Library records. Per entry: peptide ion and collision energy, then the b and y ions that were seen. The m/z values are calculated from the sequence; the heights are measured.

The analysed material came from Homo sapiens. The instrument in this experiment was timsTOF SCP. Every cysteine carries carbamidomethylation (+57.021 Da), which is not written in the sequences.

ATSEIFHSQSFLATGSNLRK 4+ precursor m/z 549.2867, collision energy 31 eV
303.214	41	y2
337.701	99	y6²⁺
388.225	69	y7²⁺
389.167	56	b4
416.298	29	y3
423.743	80	y8²⁺
480.285	51	y9²⁺
501.238	85	b9²⁺
530.341	58	y4
544.754	14	b10²⁺
597.336	100	y11²⁺
617.373	83	y5
661.365	15	y12²⁺
674.394	60	y6
775.442	62	y7
846.479	68	y8
873.410	47	b8
959.563	21	y9
1088.501	29	b10

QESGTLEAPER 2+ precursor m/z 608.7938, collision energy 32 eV
304.162	68	y2
472.251	49	y4
601.294	54	y5
714.378	100	y6
816.373	54	b8
872.447	43	y8

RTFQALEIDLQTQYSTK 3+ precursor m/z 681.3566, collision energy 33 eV
335.193	100	y3
405.224	53	b3
428.214	49	y7²⁺
480.269	91	b8²⁺
498.256	59	y4
533.283	34	b4
542.269	42	y9²⁺
598.812	54	y10²⁺
604.320	63	b5
626.314	61	y5
663.333	70	y11²⁺
717.404	74	b6
727.362	56	y6
819.423	30	y14²⁺
846.447	42	b7
855.421	61	y7
1196.616	35	y10

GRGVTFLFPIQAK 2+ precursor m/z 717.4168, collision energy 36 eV
218.150	15	y2
346.208	42	y3
370.220	4	b4
459.293	24	y4
471.267	8	b5
556.345	29	y5
618.336	9	b6
703.414	40	y6
731.420	44	b7
816.498	11	y7
878.488	100	b8
963.566	20	y8
975.541	13	b9
1064.614	13	y9
1088.625	8	b10
1163.682	6	y10
1216.684	27	b11
1220.704	15	y11
1287.721	7	b12

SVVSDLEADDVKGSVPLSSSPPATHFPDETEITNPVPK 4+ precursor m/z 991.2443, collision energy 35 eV
286.176	36	b3
373.208	39	b4
488.235	37	b5
629.812	91	b12²⁺
701.838	62	b14²⁺
730.362	35	b7
751.373	100	b15²⁺
916.426	46	b9
995.499	40	y18²⁺
1084.042	42	b22²⁺
1126.047	13	y21²⁺
1231.116	73	y23²⁺
1315.638	13	b13

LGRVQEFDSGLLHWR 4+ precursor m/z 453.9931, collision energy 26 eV
327.214	75	b3
361.198	64	y2
362.716	100	y5²⁺
426.282	84	b4
492.257	45	y8²⁺
498.257	50	y3
554.341	54	b5
611.341	75	y4
683.383	17	b6
724.425	45	y5
781.447	48	y6
868.479	40	y7
983.506	32	y8
1089.532	16	b10

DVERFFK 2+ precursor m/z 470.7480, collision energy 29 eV
294.181	47	y2
344.145	56	b3
441.250	43	y3
500.246	100	b4
597.351	65	y4
647.315	62	b5
726.393	97	y5
794.383	39	b6
825.462	60	y6